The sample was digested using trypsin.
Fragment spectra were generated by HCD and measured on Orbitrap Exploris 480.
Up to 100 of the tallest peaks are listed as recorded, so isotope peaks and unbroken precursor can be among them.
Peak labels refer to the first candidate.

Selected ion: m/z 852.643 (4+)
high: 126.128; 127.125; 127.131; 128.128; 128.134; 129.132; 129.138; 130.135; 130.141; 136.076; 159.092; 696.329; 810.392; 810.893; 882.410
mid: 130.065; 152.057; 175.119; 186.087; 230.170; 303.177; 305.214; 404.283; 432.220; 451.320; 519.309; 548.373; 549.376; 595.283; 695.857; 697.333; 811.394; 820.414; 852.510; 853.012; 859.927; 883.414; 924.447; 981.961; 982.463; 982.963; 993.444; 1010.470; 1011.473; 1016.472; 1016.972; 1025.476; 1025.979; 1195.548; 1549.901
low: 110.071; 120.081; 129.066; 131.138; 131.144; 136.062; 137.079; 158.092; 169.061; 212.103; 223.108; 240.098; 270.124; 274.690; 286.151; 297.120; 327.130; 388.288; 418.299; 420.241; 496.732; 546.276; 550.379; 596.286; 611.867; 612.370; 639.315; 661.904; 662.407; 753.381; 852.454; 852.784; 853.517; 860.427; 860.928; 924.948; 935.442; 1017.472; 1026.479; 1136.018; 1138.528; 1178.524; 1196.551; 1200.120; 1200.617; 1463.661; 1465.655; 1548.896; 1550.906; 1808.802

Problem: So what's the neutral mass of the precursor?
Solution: Neutral mass = 4 × (m/z − 1.00728) = 3406.543 Da.

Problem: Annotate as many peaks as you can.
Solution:
- y1 +R, 175.12
- y2 +Q, 303.18
- y3 +E, 432.22
- y4 +Y, 595.28
- y5 +T, 696.33
- y6 +W, 882.41
- y7 +Q, 1010.47
- y8 +Q, 1138.53
- y9 +G, 1195.55
- b1 +[TMTpro]-V, 404.28
- b2 +D, 519.31
- b4 +WD, 820.41
- b5 +D, 935.44
- b6++ +R, 546.28
- b7++ +W, 639.32
- b8++ +I, 695.86
- b10++ +ND, 810.39
- b11++ +V, 859.93
- b12++ +E, 924.45
- b13++ +D, 981.96
- b14++ +S, 1025.48
- y1-NH3, 158.09
- y2-NH3, 286.15
- y7-NH3, 993.44
- y7-H2O++, 496.73
- y9-NH3, 1178.52
- b14-H2O++, 1016.47
- internal-GQ, 186.09
- imm Y, 136.08
- imm W, 159.09
- whole tag, 305.21
- tag reporter, 126.13
- tag reporter, 127.13
- tag reporter, 127.13
- tag reporter, 128.13
- tag reporter, 128.13
- tag reporter, 129.13
- tag reporter, 129.14
- tag reporter, 130.14
- tag reporter, 130.14
- tag reporter, 131.14
- tag reporter, 131.14
- imm Y 13C, 137.08
- y4 13C, 596.29
- y5 13C, 697.33
- b10++ 13C, 810.89
- b10++ 13C2, 811.39
- b11++ 13C, 860.43
- b11++ 13C2, 860.93
- y6 13C, 883.41
- b12++ 13C, 924.95
- b13++ 13C, 982.46
- b13++ 13C2, 982.96
- y7 13C, 1011.47
- b14-H2O++ 13C, 1016.97
- b14-H2O++ 13C2, 1017.47
- b14++ 13C, 1025.98
- b14++ 13C2, 1026.48
- y9 13C, 1196.55

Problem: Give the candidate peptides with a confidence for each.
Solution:
#1 [TMTpro]-VDWDDRWINDVEDSYGQQWTYEQR [very high, 99%]

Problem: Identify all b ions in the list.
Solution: b1, b2, b4, b5, b6, b7, b8, b10, b11, b12, b13 and b14.

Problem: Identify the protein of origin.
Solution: Sodium/potassium-transporting ATPase subunit alpha-1 (ATP1A1, P05023), residues 888 to 911.

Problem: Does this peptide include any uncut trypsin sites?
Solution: 1 skipped, after R6.